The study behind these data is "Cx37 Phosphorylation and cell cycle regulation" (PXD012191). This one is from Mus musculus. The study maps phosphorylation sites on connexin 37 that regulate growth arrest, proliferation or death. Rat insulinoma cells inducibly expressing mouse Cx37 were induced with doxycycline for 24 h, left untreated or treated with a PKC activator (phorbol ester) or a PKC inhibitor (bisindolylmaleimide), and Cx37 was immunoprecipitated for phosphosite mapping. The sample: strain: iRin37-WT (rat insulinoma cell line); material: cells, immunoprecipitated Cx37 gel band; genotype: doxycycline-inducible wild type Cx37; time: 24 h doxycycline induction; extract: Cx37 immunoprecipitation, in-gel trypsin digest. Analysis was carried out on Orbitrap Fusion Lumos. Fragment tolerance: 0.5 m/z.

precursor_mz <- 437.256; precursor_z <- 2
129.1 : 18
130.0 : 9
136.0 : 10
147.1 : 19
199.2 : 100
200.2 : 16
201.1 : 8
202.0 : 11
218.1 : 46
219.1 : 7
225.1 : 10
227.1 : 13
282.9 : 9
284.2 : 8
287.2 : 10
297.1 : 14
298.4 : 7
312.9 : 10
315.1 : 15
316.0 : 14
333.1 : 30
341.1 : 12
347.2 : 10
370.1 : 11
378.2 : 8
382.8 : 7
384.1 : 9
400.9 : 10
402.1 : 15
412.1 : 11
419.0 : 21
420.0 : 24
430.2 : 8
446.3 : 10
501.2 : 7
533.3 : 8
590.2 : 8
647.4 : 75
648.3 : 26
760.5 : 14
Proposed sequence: IVAK(ac)SDAK - leaning, 70%; else (ac)-IVAKSDAK - doubtful, 30%
Observed mass: 872.497 Da
Peak annotations under the best match:
129.1 : 18 y1-H2O
130.0 : 9 unassigned
136.0 : 10 unassigned
147.1 : 19 y1
199.2 : 100 unassigned
200.2 : 16 unassigned
201.1 : 8 unassigned
202.0 : 11 unassigned
218.1 : 46 y2
219.1 : 7 unassigned
225.1 : 10 unassigned
227.1 : 13 unassigned
282.9 : 9 unassigned
284.2 : 8 b3
287.2 : 10 unassigned
297.1 : 14 unassigned
298.4 : 7 unassigned
312.9 : 10 unassigned
315.1 : 15 y3-H2O
316.0 : 14 unassigned
333.1 : 30 y3
341.1 : 12 unassigned
347.2 : 10 unassigned
370.1 : 11 unassigned
378.2 : 8 unassigned
382.8 : 7 unassigned
384.1 : 9 unassigned
400.9 : 10 unassigned
402.1 : 15 unassigned
412.1 : 11 unassigned
419.0 : 21 unassigned
420.0 : 24 unassigned
430.2 : 8 unassigned
446.3 : 10 unassigned
501.2 : 7 unassigned
533.3 : 8 unassigned
590.2 : 8 y5
647.4 : 75 unassigned
648.3 : 26 unassigned
760.5 : 14 y7